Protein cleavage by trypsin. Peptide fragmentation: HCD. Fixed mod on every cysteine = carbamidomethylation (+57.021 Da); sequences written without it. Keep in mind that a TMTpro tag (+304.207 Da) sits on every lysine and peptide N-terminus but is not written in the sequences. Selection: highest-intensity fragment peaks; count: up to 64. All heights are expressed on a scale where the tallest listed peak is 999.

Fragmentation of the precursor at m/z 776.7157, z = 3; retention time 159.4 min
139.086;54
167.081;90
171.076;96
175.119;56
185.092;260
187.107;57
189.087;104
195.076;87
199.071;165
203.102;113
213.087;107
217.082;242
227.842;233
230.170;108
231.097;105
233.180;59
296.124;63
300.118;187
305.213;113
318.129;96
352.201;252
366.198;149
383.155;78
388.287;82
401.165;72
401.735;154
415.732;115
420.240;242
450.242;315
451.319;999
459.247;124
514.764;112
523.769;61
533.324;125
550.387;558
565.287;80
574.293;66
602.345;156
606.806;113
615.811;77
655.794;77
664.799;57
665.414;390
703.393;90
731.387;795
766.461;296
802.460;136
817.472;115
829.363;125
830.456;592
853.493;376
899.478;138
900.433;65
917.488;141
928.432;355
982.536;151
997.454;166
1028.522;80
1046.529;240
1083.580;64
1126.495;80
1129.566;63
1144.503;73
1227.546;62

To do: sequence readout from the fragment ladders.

For precursor m/z 776.7157 and charge 3+: neutral mass 2327.125 Da.

The y-ion series, read from the C-terminus, with a start of 19.018 (water plus a proton):
y1 451.319: +432.301 = K(+304.21)
y2 550.387: +99.068 = V
y3 665.414: +115.027 = D
y4 766.461: +101.047 = T
y5 853.493: +87.032 = S
y6 982.536: +129.043 = E
y7 1083.580: +101.044 = T
MH+ exceeds the last y ion by 1244.55, corresponding to a gap that this step does not resolve

b ladder as read from the N-terminus, with a proton (1.007) as the base:
b1 420.240: +419.233 = D with the terminal +304.21
b2 533.324: +113.084 = L/I
b ion 829.363: +296.039 = a gap that this step does not resolve
b ion 928.432: +99.069 = V
b ion 1144.503: +216.071 = a gap, perhaps D + T, or E + S

Joining the ladders at b 1144.503 and y 1083.580: 101.06 = T

Partial sequence: DL<296.039>V<216.071>TTESTDVK. Any L could be I.

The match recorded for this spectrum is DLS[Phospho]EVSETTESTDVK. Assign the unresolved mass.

296.039 Da is S[Phospho]E, whose residues add up to 296.041.
216.071 Da is SE, whose residues add up to 216.075.
The whole peptide comes to 2327.128 Da, against 2327.125 measured.

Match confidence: confident
Ion assignments:
mz,ion
451.319,y1
731.387,b4-H3PO4
830.456,b5-H3PO4
550.387,y2
665.414,y3
853.493,y5
928.432,b5
766.461,y4
185.092,int TT-H2O
217.082,int SE
420.240,b1
1046.529,b7-H3PO4
300.118,int SET-H2O
997.454,b6-H2O
199.071,int SE-H2O
602.345,b3-H3PO4
982.536,y6
917.488,b6-H3PO4
829.363,b4
533.324,b2
203.102,int TT
305.213,cleaved tag
213.087,int ET-H2O
231.097,int ET
189.087,int ST
171.076,int ST-H2O
318.129,int SET
1126.495,b7-H2O
1144.503,b7
900.433,a5
1083.580,y7
1227.546,b8-H2O
187.107,int VS